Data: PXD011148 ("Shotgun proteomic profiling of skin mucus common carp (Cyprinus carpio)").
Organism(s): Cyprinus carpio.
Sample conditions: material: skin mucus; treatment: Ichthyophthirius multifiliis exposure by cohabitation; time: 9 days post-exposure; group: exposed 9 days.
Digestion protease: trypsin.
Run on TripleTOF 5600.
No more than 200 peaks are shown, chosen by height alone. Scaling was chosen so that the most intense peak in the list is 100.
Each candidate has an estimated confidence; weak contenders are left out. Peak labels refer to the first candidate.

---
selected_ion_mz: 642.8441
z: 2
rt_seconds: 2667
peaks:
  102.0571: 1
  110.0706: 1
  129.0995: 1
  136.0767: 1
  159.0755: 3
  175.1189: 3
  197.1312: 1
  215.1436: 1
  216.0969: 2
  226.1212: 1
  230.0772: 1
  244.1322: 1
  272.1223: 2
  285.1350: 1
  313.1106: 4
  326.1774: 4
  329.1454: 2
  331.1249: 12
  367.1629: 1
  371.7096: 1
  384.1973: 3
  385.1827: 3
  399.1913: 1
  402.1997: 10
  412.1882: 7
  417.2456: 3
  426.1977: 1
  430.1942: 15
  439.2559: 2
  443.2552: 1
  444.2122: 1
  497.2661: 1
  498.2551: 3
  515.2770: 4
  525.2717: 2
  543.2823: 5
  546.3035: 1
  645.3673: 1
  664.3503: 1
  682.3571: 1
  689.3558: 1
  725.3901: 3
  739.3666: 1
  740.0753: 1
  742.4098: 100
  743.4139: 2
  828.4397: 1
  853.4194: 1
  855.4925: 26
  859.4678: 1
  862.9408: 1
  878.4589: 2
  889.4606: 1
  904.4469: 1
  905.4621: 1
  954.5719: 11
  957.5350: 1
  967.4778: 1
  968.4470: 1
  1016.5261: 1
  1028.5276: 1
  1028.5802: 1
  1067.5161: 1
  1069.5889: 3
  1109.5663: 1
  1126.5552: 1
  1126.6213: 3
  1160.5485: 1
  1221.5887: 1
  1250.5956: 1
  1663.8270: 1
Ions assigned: 742.4098 y6+ | 855.4925 y7+ | 430.1942 b5+ | 331.1249 b4+ | 954.5719 y8+ | 402.1997 a5+ | 412.1882 b5-H2O+ | 543.2823 b6+ | 313.1106 b4-H2O+ | 1126.6213 y10+ | 175.1189 y1+ | 1069.5889 y9+ | 725.3901 y6-NH3+ | 417.2456 y3+ | 159.0755 b2+ | 525.2717 b6-H2O+ | 272.1223 internal-GDV | 216.0969 b3+ | 329.1454 internal-GGDV | 439.2559 internal-IPVE | 743.4139 y6+ iso1 | 371.7096 y6++ | 645.3673 y5+ | 230.0772 internal-GGD
Interpretation: TGGDVIPVEIER
Reliability: 99%
Modifications: none
Molecular formula: C55H93N15O20
Calculated monoisotopic mass: 1283.6721 Da
Share of listed intensity explained: 80%
Backbone bonds with an ion: 8 of 11
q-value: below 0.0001
Residues whose order the peaks leave open: T1-G2, V8-E9, I10-E11